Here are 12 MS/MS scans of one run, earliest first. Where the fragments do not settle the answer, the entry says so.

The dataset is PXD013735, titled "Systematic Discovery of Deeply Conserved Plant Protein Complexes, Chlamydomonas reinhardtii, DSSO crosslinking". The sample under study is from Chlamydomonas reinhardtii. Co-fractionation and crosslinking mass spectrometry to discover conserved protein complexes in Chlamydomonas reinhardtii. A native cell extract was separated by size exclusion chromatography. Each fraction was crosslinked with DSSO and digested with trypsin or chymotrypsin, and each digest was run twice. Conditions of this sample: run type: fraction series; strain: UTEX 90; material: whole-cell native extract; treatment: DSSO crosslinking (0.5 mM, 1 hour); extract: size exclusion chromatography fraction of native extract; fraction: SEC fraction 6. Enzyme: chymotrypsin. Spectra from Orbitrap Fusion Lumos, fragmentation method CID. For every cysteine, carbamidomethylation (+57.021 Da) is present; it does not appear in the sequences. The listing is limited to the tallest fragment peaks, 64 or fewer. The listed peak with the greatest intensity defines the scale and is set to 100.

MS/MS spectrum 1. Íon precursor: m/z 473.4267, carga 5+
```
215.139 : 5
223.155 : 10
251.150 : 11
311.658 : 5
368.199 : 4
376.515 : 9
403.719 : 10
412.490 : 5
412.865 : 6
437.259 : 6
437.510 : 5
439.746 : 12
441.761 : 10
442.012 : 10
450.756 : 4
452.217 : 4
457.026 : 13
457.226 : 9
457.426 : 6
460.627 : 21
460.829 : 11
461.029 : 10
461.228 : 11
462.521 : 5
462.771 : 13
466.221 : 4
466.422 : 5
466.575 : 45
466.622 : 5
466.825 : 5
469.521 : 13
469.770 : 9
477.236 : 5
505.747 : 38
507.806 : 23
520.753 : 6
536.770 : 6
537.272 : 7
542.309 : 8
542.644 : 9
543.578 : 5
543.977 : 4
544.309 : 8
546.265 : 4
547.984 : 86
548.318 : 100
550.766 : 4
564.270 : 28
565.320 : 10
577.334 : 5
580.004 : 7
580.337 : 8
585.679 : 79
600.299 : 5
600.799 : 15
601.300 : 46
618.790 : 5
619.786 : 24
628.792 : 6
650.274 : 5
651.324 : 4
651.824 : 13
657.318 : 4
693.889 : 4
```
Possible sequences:
1. HFVTHLAM[+15.9949]GPESCKKCPKGY: 90%
Modifications: oxidation on M8 | Precursor error: -2.1 ppm | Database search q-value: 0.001 | Precursor neutral mass: 2362.097 Da
Assignments: b9^2 505.75 | y9^2 564.27 | y10-H2O^2 619.79 | parent-CH4SO^5 460.63 | parent-CH4SO^5 iso1 460.83 | parent-CH4SO^5 iso3 461.23 | b7^2 403.72 | parent-CH4SO^5 iso2 461.03 | y9^3 376.52 | y10^2 628.79 | b11^3 412.87 | y8^2 520.75 | b8^2 477.24 | b11^2 618.79 | b5^2 311.66 | y14^3 543.58 | b6^2 368.20

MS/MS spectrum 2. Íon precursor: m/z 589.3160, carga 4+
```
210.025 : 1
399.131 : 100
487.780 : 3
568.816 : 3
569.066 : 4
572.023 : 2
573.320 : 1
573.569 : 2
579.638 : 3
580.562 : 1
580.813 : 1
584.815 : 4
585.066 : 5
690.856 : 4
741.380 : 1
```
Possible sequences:
1. NVRVLPGHTPGQVVEHM[+15.9949]QRAL: 60%
Precursor neutral mass: 2353.235 Da
Assignments: parent-NH3^4 585.07 | parent-H2O^4 584.82 | y12^2 690.86 | b9^2 487.78 | parent-CH4SO^4 iso1 573.57 | parent-CH4SO^4 573.32 | y13^2 741.38

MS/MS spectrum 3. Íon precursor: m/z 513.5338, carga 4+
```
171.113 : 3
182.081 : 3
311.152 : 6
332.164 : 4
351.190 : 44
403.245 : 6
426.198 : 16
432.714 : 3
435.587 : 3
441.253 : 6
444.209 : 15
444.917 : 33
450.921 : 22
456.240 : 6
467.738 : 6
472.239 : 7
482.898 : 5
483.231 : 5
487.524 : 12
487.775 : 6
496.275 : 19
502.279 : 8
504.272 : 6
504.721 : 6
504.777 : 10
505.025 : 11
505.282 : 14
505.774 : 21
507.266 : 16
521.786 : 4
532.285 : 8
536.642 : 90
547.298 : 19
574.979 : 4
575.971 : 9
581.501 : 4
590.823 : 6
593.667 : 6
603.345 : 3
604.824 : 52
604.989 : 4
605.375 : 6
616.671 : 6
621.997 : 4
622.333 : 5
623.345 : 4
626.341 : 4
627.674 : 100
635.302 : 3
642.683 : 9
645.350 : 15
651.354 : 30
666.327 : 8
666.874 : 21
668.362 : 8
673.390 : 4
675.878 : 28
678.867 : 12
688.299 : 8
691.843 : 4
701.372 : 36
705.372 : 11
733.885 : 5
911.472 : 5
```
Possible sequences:
1. VATGDVKLRQPGQPGPRQF: 90%
Modifications: none | Precursor error: -0.5 ppm | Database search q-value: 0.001 | Protein: Uncharacterized protein (CHLRE_03g164000v5, A8IFN3) | Precursor neutral mass: 2050.106 Da
Assignments: y17^3 627.67 | y14^3 536.64 | y6^2 351.19 | y6 701.37 | y18^3 651.35 | b13^2 675.88 | b13^3 450.92 | b13-H2O^2 666.87 | y4 547.30 | b5-H2O 426.20 | b5 444.21 | b15^3 502.28 | y15^3 574.98 | b2 171.11

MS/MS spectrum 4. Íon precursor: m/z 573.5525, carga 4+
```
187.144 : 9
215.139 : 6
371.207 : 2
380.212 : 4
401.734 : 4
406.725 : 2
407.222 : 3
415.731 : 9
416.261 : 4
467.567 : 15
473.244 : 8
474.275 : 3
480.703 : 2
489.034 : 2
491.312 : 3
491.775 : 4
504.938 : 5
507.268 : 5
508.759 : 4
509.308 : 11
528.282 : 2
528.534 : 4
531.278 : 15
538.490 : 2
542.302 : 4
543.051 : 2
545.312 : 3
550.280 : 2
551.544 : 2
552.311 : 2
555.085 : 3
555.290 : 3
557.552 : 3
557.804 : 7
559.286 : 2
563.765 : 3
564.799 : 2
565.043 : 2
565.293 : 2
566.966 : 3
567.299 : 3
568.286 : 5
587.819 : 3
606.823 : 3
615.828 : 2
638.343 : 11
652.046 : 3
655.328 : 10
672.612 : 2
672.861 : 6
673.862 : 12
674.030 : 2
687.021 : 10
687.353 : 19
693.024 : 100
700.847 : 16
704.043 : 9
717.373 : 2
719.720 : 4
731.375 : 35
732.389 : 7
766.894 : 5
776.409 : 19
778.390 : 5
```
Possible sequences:
1. TLIRM[+15.9949]QADATLPVEQRRNY: 99%
Modifications: oxidation on M5 | Precursor error: -1.9 ppm | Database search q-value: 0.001 | Protein: Mitochondrial substrate carrier protein (CHLRE_16g672650v5, A0A2K3CVN0) | Precursor neutral mass: 2290.181 Da
Assignments: y17^3 693.02 | y12^2 731.38 | y8^2 531.28 | y11^2 673.86 | y10^2 638.34 | y16^3 655.33 | b18^3 704.04 | a2 187.14 | b7^2 415.73 | b8^2 473.24 | parent-CH4SO^4 iso1 557.80 | b2 215.14 | y13^2 766.89 | b9^2 508.76 | b6^2 380.21 | parent-CH4SO^4 557.55 | y9^2 587.82 | b11-H2O^2 606.82 | b7-NH3^2 407.22 | b10^2 559.29 | b7-H2O^2 406.73 | b6-H2O^2 371.21 | b10-H2O^2 550.28 | b11^2 615.83

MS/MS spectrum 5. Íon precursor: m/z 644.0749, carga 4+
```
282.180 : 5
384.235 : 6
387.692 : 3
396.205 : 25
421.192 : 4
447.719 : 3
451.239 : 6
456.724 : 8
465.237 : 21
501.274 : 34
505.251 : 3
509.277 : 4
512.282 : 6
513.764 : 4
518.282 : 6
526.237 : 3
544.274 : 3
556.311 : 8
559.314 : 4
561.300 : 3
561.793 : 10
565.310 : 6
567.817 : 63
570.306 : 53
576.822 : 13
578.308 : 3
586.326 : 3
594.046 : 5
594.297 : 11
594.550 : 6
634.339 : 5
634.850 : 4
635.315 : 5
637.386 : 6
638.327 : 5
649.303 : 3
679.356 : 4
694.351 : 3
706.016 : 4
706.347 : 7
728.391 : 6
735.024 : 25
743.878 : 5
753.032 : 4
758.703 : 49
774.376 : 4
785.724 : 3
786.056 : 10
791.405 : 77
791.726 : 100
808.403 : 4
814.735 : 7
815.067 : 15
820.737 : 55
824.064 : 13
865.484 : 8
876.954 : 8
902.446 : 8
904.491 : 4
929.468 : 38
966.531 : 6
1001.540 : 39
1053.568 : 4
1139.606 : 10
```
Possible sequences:
1. ISVASQRDTEEADIEKERQQQL: 90%
Modifications: none | Precursor error: -0.9 ppm | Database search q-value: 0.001 | Protein: Uncharacterized protein (CHLRE_02g107550v5, A8I3U7) | Precursor neutral mass: 2572.270 Da
Assignments: y20^3 791.73 | y21^3 820.74 | y19^3 758.70 | y18^3 735.02 | b21^3 iso1 815.07 | y20^4 iso1 594.30 | b21^3 814.74 | y17^3 iso1 706.35 | y20^4 iso2 594.55 | y20^4 594.05 | b3-H2O 282.18 | y12^2 743.88 | y17^3 706.02 | y13^2 808.40 | y11^2 679.36 | b6 586.33 | b10^2 544.27

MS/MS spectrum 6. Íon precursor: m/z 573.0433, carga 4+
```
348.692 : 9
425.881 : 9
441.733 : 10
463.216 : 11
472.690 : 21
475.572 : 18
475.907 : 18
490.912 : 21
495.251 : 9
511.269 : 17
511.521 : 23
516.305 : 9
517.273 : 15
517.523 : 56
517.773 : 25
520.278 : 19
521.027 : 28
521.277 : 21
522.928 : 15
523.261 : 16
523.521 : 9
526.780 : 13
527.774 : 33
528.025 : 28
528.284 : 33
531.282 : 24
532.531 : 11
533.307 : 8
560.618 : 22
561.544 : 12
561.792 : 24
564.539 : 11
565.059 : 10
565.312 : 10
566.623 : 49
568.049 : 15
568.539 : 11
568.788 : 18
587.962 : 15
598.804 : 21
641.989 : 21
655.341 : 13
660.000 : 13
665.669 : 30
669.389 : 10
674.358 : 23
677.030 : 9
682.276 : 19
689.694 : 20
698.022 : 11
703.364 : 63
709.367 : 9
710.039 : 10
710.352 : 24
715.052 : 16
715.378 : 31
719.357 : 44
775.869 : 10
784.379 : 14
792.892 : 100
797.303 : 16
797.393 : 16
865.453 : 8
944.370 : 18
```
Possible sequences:
1. RENKPAWANNKDGWQKALY: 90%
Modifications: none | Precursor error: -0.4 ppm | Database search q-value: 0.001 | Protein: Mitochondrial NADH:ubiquinone oxidoreductase 7.5 kDa subunit (CHLRE_10g459750v5, Q6QIV4) | Precursor neutral mass: 2288.144 Da
Assignments: b18^3 703.36 | b4 528.28 | b17^3 665.67 | b16^3 641.99 | parent-NH3^4 568.79 | b12^3 475.57 | b12^3 iso1 475.91 | y13^2 797.39 | y15^3 587.96 | b11^2 655.34 | parent-H2O^4 568.54 | b7^2 441.73 | b6^2 348.69 | y7 865.45

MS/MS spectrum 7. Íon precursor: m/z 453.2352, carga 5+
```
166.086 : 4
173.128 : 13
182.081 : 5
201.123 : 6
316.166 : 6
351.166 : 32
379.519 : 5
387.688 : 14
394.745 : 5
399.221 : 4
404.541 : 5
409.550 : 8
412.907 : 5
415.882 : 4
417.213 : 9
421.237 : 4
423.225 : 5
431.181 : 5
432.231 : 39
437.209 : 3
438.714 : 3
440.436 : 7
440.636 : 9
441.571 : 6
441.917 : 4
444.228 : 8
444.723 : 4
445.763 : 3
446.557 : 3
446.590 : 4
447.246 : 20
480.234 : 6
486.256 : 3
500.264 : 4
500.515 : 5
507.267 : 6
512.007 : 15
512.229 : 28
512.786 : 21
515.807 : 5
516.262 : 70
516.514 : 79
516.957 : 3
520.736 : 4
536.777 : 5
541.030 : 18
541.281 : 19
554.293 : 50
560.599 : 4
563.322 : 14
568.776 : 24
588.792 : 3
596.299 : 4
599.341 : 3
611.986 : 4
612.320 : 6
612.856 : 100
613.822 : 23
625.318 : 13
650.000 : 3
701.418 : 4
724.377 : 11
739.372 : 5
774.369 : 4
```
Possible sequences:
1. TVNNVKDLELLM[+15.9949]M[+15.9949]HNRRF: 90%
Modifications: oxidation on M12 and oxidation on M13 | Precursor error: -0.6 ppm | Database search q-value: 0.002 | Protein: Uncharacterized protein (CHLRE_06g289550v5, A8J2G4) | Precursor neutral mass: 2261.140 Da
Assignments: y7^2 512.23 | y8^2 568.78 | y9^2 625.32 | a2 173.13 | y9^3 417.21 | parent-CH4SO^5 iso1 440.64 | parent-CH4SO^5 440.44 | b9^2 507.27 | b2 201.12 | y14^3 iso1 612.32 | y7-CH4SO^2 480.23 | y8^3 379.52 | y8-CH4SO^2 536.78 | y14^3 611.99 | y1 166.09 | y15^3 650.00 | y6^2 438.71

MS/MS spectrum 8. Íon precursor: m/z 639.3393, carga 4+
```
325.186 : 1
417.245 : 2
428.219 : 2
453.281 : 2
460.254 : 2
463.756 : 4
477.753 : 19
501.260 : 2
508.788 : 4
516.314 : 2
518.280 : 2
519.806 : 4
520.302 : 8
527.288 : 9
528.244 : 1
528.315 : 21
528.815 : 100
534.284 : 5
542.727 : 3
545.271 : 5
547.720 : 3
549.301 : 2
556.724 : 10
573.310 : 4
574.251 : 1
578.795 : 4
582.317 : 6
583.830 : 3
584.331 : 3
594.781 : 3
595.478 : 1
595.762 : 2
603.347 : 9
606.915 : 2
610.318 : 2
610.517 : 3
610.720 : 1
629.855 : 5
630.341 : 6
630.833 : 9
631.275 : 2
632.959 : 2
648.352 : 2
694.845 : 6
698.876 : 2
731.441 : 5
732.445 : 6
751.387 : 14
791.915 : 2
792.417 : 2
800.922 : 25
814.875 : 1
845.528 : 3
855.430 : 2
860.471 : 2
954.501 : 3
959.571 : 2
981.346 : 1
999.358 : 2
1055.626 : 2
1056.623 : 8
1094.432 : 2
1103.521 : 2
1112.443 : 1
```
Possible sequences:
1. DGKAIAANNVVLETPPNADKRM[+15.9949]TL: 90%
Modifications: oxidation on M22 | Precursor error: +2.3 ppm | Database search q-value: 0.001 | Protein: Pherophorin domain-containing protein (CHLRE_24g755997v5, A0A2K3CN56) | Precursor neutral mass: 2553.328 Da
Assignments: y14^2 800.92 | b10^2 477.75 | y13^2 751.39 | b11^2 527.29 | y12^2 694.85 | y14^3 534.28 | b10 954.50 | b12^2 iso1 584.33 | b12^2 583.83 | y13^3 501.26 | b14^2 698.88 | b9 855.43 | b13^2 648.35 | y14-H2O^2 iso1 792.42 | b7-NH3 610.32 | b9^2 428.22 | y14-H2O^2 791.92 | y4-H2O 518.28

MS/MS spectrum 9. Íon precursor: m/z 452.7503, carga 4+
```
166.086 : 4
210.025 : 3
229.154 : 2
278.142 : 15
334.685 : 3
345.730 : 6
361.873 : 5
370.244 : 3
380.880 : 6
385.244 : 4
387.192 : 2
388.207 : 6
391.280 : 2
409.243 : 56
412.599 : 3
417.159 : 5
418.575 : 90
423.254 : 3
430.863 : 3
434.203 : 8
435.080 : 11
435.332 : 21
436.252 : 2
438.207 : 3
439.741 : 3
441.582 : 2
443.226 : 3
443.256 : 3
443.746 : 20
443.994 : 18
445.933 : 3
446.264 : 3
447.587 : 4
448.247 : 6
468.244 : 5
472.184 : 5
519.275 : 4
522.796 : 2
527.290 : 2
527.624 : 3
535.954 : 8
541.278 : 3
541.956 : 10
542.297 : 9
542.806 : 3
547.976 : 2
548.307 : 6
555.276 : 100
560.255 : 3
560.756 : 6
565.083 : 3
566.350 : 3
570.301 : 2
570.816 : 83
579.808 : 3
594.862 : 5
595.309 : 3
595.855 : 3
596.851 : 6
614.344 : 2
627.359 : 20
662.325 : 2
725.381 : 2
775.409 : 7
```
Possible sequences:
1. ALPRVRDFQGISSKSF: 90%
Modifications: none | Precursor error: -1.1 ppm | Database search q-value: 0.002 | Protein: Large ribosomal subunit protein uL5c (rpl5, Q8HTL1) | Precursor neutral mass: 1806.972 Da
Assignments: y5 555.28 | b11^3 418.58 | b10^2 570.82 | b11^2 627.36 | y5^2 278.14 | y14^3 541.96 | parent-H2O^4 448.25 | b10^3 380.88 | b15^3 548.31 | b9^3 361.87 | y4 468.24 | y1 166.09 | b12^3 447.59 | y6^2 334.69 | y7 725.38

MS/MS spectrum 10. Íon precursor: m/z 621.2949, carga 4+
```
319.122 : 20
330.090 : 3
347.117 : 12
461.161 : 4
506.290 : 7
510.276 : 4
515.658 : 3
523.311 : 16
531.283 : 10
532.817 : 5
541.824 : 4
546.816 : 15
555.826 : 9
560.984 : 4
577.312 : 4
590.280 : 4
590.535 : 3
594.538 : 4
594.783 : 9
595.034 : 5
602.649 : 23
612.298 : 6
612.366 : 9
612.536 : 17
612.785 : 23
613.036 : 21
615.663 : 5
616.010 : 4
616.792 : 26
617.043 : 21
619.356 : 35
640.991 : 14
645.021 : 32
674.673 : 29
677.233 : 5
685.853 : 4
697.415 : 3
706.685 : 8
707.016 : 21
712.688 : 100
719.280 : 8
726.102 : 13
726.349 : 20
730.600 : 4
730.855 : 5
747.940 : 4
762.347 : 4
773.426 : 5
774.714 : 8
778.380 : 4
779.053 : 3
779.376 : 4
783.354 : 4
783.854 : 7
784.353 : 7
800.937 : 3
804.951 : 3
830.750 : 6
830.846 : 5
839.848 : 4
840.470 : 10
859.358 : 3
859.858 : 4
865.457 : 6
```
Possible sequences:
1. CWNTDCESLRDLQGKPIRAY: 90%
Modifications: only the fixed ones | Precursor error: -1.0 ppm | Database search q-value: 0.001 | Protein: Uncharacterized protein (CHLRE_07g321400v5, A0A2K3DJ22) | Precursor neutral mass: 2481.150 Da
Assignments: y18^3 712.69 | y5 619.36 | y17^3 674.67 | parent-H2O^4 616.79 | y15^3 602.65 | parent-NH3^4 617.04 | a2 319.12 | y9^2 523.31 | y16^3 640.99 | b2 347.12 | b11^2 719.28 | y19^3 774.71 | y13^3 506.29 | b13-H2O^2 830.85 | b5 677.23 | b14-H2O^2 iso1 859.86 | b13^2 839.85 | b3 461.16 | b14-H2O^2 859.36

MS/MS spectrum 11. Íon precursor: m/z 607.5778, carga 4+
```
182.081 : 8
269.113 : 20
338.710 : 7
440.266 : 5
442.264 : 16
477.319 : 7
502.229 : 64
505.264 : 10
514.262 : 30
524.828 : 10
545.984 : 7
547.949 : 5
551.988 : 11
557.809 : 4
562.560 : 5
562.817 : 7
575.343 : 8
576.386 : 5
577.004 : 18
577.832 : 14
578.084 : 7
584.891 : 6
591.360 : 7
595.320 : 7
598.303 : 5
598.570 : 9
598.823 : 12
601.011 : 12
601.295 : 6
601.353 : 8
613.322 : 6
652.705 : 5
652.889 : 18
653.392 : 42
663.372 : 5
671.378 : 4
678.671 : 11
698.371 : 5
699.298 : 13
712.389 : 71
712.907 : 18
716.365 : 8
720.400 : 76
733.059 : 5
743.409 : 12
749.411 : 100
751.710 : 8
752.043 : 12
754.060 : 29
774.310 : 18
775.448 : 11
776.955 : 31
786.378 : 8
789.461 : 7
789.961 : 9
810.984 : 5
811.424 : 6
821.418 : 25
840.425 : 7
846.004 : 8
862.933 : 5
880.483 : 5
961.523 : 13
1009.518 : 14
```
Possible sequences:
1. HLIIVQDGDPTKKIAVPEGFSY: 90%
Modifications: none | Precursor error: -1.0 ppm | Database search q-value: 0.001 | Protein: UDP-arabinopyranose mutase (EZY11, A2PZC2) | Precursor neutral mass: 2426.282 Da
Assignments: b21^3 749.41 | b20^3 720.40 | y2 269.11 | b16^3 577.00 | y6 699.30 | y1 182.08 | b4 477.32 | b11^2 595.32 | b5 576.39 | b19^3 671.38

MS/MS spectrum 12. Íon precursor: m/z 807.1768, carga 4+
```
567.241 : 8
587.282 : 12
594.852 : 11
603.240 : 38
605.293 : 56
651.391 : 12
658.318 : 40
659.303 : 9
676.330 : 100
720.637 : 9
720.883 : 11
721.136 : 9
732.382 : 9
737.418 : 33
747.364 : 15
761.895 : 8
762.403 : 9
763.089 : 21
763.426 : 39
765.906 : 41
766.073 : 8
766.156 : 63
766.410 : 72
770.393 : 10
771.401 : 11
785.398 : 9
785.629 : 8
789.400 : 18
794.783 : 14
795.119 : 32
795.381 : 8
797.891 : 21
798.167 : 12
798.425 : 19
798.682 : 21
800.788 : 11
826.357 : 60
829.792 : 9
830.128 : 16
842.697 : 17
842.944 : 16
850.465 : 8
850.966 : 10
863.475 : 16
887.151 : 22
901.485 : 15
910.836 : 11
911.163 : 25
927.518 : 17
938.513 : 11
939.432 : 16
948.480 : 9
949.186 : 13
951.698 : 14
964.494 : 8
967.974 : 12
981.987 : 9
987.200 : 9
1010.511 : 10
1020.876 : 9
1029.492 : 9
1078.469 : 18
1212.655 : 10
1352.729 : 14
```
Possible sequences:
1. [+42.0106]-AHQRTIRIAVLGDPETGKTSLISTAANDTF: 90%
Modifications: acetylation on the N-terminus | Precursor error: -0.3 ppm | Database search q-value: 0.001 | Protein: EF-hand domain-containing protein (CHLRE_08g375200v5, A0A2K3DHN4) | Precursor neutral mass: 3224.678 Da
Assignments: y8 826.36 | b21^3 iso1 763.43 | b13^2 737.42 | b26^3 iso1 911.16 | b25^3 887.15 | b21^3 763.09 | b23^3 iso1 830.13 | b24^3 863.48 | y9 939.43 | b11^2 651.39 | b10^2 594.85 | b26^3 910.84 | b22^3 800.79 | b15^2 iso1 850.97 | b28^3 987.20 | b29^3 1020.88 | b6-NH3 732.38 | b23^3 829.79 | y5 567.24 | b15^2 850.47